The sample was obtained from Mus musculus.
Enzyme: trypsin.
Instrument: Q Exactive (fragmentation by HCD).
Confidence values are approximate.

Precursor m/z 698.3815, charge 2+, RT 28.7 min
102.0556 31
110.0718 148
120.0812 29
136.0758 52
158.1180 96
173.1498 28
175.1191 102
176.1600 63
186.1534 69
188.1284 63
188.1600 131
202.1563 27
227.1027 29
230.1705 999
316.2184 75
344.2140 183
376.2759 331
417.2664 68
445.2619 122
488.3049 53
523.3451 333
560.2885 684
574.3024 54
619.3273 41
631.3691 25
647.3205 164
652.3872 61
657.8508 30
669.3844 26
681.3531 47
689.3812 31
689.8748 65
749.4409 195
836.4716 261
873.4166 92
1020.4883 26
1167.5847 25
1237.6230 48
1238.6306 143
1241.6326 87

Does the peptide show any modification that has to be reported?
Yes. To report: a TMT 6/10/11-plex tag on the N-terminus and a TMT 6/10/11-plex tag on K8.

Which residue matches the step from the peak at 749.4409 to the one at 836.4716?
The gap comes to 87.0307. The residue that fits is serine (S), residue mass 87.0320.

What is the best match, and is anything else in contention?
[TMT6plex]-NTDSPEFK[TMT6plex] (99%)

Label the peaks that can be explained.
376.28 y1+, 523.35 y2+, 652.39 y3+, 749.44 y4+, 836.47 y5+, 344.21 b1+, 445.26 b2+, 560.29 b3+, 647.32 b4+, 873.42 b6+, 1020.49 b7+, 316.22 a1+, 417.27 a2+, 619.33 a4+, 689.38 precursor-H2O++, 227.10 PE internal, 102.06 imm. E, 120.08 imm. F, 230.17 cleaved tag

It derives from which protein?
Coiled-coil and C2 domain-containing protein 1A (Cc2d1a, Q8K1A6), residues 697 to 704.

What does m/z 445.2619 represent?
The ion b2+ accounts for m/z 445.2619: the first 2 residues (NT), charge 1+.

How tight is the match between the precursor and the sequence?
We calculate m/z 698.3796, so the error is +2.7 ppm.

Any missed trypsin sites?
The peptide contains none.